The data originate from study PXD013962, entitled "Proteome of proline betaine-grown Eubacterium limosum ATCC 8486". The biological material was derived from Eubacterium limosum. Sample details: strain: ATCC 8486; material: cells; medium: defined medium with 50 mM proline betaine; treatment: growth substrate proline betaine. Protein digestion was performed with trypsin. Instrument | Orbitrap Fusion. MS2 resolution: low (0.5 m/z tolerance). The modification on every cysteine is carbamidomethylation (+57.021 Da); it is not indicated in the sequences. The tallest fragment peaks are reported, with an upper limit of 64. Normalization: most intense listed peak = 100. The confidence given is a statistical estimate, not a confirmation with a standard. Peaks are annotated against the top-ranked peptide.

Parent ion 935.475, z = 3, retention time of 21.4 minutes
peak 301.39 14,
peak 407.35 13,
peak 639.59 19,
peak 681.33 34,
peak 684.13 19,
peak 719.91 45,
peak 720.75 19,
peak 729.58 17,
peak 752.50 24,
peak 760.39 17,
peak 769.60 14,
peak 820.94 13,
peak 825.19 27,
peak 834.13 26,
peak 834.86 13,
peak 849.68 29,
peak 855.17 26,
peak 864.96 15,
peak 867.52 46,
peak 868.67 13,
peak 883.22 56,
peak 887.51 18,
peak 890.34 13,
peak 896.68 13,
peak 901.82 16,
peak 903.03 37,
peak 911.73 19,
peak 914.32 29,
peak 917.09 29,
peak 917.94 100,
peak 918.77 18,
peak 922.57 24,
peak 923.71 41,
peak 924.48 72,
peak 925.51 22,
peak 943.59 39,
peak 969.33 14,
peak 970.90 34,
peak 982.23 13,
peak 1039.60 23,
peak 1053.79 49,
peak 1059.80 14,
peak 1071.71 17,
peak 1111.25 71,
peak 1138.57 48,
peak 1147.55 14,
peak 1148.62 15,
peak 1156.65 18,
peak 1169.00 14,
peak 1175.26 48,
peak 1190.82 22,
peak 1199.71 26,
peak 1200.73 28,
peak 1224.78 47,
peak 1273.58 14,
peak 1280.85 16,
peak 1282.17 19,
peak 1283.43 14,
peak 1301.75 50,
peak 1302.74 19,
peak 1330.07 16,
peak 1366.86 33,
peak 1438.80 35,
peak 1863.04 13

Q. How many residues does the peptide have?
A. 25 residues in total.

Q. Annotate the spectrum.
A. 407.35 y3 | 867.52 y8 | 924.48 y9 | 1039.60 y10 | 1138.57 y11 | 1301.75 y12 | 1438.80 y13 | 719.91 y13 2+ | 769.60 y14 2+ | 1053.79 y19 2+ | 1111.25 y20 2+ | 1175.26 y21 2+ | 1224.78 y22 2+ | 1282.17 y23 2+ | 855.17 y23 3+ | 943.59 b8 | 1071.71 b9 | 1366.86 b12 | 684.13 b12 2+ | 752.50 b13 2+ | 834.13 b14 2+ | 1199.71 b22 2+ | 1330.07 b24 2+ | 922.57 y17-H2O 2+ | 825.19 b14-H2O 2+ | 1863.04 b16-H2O | 1190.82 b22-H2O 2+ | 868.67 y8 iso1 | 1302.74 y12 iso1

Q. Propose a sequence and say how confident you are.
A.
#1 LKDVKDEDKPVVHYVDGQSGTSPYK, very strong

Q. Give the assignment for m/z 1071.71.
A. Peak m/z 1071.71 -> b9: the first 9 residues (LKDVKDEDK), charge 1+.

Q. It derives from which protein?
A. Fe/B12 periplasmic-binding domain-containing protein (B2M23_06910, A0AAC9QTA9), residues 193 to 217; the same sequence is also encoded elsewhere (other genes: 2).

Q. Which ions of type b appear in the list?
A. b8, b9, b12, b13, b14, b22 and b24.